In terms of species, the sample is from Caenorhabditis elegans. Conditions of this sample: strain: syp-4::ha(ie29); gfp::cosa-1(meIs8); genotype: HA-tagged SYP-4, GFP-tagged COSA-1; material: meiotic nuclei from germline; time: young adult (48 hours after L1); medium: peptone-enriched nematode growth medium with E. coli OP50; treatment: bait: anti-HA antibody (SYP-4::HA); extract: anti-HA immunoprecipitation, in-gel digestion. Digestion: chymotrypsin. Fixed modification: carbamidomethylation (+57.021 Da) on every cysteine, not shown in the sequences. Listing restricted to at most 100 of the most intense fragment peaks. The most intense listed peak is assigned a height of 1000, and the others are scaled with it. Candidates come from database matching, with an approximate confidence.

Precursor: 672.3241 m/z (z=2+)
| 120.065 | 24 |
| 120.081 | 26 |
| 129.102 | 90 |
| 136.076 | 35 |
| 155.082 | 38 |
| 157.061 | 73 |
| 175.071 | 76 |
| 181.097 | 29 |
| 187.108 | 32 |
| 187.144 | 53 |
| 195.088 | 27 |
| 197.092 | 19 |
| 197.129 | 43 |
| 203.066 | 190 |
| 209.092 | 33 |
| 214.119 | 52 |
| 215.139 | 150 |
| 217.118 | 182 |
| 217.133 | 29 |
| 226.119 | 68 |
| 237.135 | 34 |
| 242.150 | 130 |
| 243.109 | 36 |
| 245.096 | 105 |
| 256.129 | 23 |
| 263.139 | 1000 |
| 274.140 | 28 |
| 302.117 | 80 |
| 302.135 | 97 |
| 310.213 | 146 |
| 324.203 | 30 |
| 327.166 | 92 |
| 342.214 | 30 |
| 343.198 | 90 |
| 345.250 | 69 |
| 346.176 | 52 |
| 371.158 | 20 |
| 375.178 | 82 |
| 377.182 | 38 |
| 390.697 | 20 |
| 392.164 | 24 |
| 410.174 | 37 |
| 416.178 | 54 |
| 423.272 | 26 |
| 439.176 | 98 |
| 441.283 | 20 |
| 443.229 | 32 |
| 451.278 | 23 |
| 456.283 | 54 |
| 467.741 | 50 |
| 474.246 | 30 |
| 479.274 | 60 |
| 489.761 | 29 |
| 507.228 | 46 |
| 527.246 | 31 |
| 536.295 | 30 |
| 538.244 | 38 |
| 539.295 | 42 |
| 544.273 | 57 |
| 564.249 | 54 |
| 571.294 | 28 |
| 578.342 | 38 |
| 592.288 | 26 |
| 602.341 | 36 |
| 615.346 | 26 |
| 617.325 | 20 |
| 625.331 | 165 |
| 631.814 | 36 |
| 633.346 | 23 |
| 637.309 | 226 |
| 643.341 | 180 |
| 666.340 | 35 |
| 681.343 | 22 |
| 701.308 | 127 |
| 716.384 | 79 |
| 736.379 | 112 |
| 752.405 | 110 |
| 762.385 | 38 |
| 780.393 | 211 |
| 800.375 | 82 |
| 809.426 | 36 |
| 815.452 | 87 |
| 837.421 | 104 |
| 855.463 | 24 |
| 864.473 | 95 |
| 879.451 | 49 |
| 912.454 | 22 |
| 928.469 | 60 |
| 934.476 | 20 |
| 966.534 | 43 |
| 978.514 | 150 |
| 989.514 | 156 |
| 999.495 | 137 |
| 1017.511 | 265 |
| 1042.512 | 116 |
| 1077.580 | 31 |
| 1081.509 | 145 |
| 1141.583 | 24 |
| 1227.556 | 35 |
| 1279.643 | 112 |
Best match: SDVNKVHGPM[Oxidation]PF, very high
Modifications: oxidation on M10; Error: -0.2 ppm; Share of listed intensity explained: 63%; Bonds covered: 9 of 11; Residues the ladder does not order: S1-D2, P11-F12
Peaks accounted for: 120.081 (imm. F); 155.082 (int. GP); 175.071 (a2); 195.088 (int. HG); 203.066 (b2); 214.119 (int. VN); 237.135 (int. VH); 245.096 (int. PM[Oxidation]); 263.139 (y2); 274.140 (a3); 302.117 (int. GPM[Oxidation]); 302.135 (b3); 342.214 (int. VNK); 346.176 (y3-CH4SO); 392.164 (y3-H2O); 410.174 (y3); 416.178 (b4); 439.176 (int. HGPM[Oxidation]); 441.283 (int. VNKV); 443.229 (y4-CH4SO); 467.741 (b9++); 479.274 (int. NKVH); 507.228 (y4); 527.246 (b5-NH3); 539.295 (y10-CH4SO++); 544.273 (b5); 564.249 (y5); 571.294 (y10++); 615.346 (a6); 625.331 (b6-H2O); 637.309 (y6-CH4SO); 643.341 (b6); 701.308 (y6); 736.379 (y7-CH4SO); 752.405 (a7); 762.385 (b7-H2O); 780.393 (b7); 800.375 (y7); 809.426 (a8); 837.421 (b8); 864.473 (y8-CH4SO); 928.469 (y8); 934.476 (b9); 978.514 (y9-CH4SO); 1017.511 (b10-CH4SO); 1042.512 (y9); 1077.580 (y10-CH4SO); 1081.509 (b10); 1141.583 (y10)